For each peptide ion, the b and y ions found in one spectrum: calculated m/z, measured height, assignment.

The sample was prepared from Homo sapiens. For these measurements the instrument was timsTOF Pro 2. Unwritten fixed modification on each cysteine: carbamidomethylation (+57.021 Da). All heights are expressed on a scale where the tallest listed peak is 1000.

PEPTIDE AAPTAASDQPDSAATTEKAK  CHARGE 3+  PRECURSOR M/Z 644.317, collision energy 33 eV
341.182;792 = b4
374.714;1000 = y7++
475.287;991 = y4
559.788;868 = y11++
576.335;708 = y5
677.383;415 = y6
681.331;896 = y13++
724.847;679 = y14++
748.420;358 = y7
760.365;377 = y15++
795.884;840 = y16++
819.457;632 = y8
846.408;727 = y17++
894.934;538 = y18++
906.489;94 = y9
1021.516;858 = y10
1112.485;792 = b12
1118.569;377 = y11
1519.724;198 = y15

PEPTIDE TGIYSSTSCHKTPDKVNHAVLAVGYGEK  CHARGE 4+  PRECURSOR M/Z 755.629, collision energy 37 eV
272.160;663 = b3
418.729;102 = y8++
435.224;500 = b4
496.240;582 = y4
522.256;633 = b5
553.262;786 = y5
572.311;1000 = y11++
629.333;827 = y12++
652.330;663 = y6
710.336;979 = b7
723.367;531 = y7
742.915;214 = y14++
836.451;837 = y8
848.954;694 = y16++
899.478;643 = y17++
935.520;888 = y9
963.526;102 = y18++
1006.557;949 = y10
1032.055;418 = y19++
1155.587;541 = y21++
1257.659;714 = y12
1323.600;531 = b12

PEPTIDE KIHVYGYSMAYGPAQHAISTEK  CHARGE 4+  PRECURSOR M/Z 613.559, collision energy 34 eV
276.155;646 = y2
377.203;461 = y3
379.245;592 = b3
431.235;477 = b7++
464.235;615 = y4
474.751;431 = b8++
478.314;815 = b4
540.271;669 = b9++
541.285;1000 = y10++
569.796;584 = y11++
575.789;892 = b10++
577.319;654 = y5
641.377;554 = b5
648.356;654 = y6
651.328;861 = y12++
657.321;516 = b11++
686.846;823 = y13++
698.398;685 = b6
752.367;692 = y14++
785.415;961 = y7
795.883;154 = y15++
861.462;662 = b7
877.414;69 = y16++
913.474;177 = y8
948.494;715 = b8
984.511;454 = y9
1079.534;469 = b9
1081.564;800 = y10
1138.585;69 = y11
1150.571;539 = b10
1372.686;469 = y13